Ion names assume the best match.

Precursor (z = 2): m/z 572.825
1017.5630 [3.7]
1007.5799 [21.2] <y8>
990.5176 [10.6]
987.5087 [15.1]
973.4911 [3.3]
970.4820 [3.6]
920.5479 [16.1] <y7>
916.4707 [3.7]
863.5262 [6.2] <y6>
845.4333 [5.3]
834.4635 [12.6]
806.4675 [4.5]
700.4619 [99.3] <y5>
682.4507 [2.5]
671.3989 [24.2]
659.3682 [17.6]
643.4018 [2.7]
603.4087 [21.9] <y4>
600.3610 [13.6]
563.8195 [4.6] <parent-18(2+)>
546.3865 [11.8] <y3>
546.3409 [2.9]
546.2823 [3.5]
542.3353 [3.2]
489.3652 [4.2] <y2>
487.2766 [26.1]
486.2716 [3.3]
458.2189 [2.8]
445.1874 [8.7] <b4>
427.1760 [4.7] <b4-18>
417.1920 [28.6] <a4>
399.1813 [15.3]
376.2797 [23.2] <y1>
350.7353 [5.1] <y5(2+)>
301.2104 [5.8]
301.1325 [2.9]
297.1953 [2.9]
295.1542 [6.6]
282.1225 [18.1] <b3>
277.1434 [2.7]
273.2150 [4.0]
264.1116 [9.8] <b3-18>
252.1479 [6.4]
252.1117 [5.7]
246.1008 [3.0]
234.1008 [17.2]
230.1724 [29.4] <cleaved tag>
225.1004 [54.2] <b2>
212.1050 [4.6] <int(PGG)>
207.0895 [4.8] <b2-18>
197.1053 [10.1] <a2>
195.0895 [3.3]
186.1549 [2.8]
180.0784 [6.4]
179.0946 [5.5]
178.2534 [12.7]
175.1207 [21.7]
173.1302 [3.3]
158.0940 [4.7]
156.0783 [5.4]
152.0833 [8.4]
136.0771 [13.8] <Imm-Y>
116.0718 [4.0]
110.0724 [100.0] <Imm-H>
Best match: HSGYPGGLK(tmt)
Match confidence: firm, 99%
Runners-up: -
Theoretical neutral mass: 1143.6239 Da
Share of listed intensity explained: 61%
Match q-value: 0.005
Source protein: Large ribosomal subunit protein uL13 (rplM, B8FW04)
Position in protein: 77-85
Organism: Desulfitobacterium hafniense
Order not shown by the fragments: none

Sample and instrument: The origin of the sample is Desulfitobacterium hafniense DCB-2. Sample conditions: strain: DCB-2; material: cells; extract: OFF-Gel peptide fraction; fraction: 10. enzyme=trypsin. Tandem mass spectra were obtained on Orbitrap Fusion Lumos by means of HCD fragmentation.